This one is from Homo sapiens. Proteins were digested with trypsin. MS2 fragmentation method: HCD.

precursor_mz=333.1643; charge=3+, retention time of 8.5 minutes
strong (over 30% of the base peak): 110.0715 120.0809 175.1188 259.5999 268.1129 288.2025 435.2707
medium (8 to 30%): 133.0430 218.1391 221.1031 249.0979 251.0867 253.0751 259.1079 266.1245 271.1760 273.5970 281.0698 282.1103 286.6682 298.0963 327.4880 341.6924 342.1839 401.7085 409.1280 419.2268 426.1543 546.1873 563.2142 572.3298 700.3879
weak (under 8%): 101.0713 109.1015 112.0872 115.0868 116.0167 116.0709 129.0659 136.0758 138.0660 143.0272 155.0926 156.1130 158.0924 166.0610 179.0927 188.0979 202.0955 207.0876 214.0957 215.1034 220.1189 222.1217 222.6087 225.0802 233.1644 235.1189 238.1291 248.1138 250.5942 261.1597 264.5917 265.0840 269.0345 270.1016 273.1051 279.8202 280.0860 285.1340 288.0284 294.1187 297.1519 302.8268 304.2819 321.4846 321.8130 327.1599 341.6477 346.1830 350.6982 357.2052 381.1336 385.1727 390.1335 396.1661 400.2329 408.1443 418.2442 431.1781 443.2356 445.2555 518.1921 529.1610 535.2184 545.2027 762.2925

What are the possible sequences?
C[Carbamidomethyl]HQHFLR
ID confidence: 0.99

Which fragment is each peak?
y1 +R 175.1188
y2 +L 288.2025
y3 +F 435.2707
y3 2+ 218.1391
y4 +H 572.3298
y4 2+ 286.6682
y5 +Q 700.3879
y5 2+ 350.6982
y6 2+ +H 419.2268
y6 3+ 279.8202
b2 +C[Carbamidomethyl]H 298.0963
b3 +Q 426.1543
b4 +H 563.2142
b4 2+ 282.1103
y1-NH3 158.0924
y2-NH3 271.1760
y3-NH3 418.2442
y5-NH3 2+ 342.1839
b2-H2O 280.0860
b3-H2O 408.1443
b3-NH3 409.1280
b4-H2O 545.2027
b4-NH3 546.1873
b4-H2O 2+ 273.1051
b4-NH3 2+ 273.5970
a1 133.0430
a2 270.1016
a4 535.2184
parent-H2O 3+ 327.1599
parent-NH3 3+ 327.4880
int. FL-CO 233.1644
int. HQ-CO 238.1291
int. FL 261.1597
int. HQ 266.1245
int. HF 285.1340
imm. Q 101.0713
imm. H 110.0715
imm. R-NH3 112.0872
imm. F 120.0809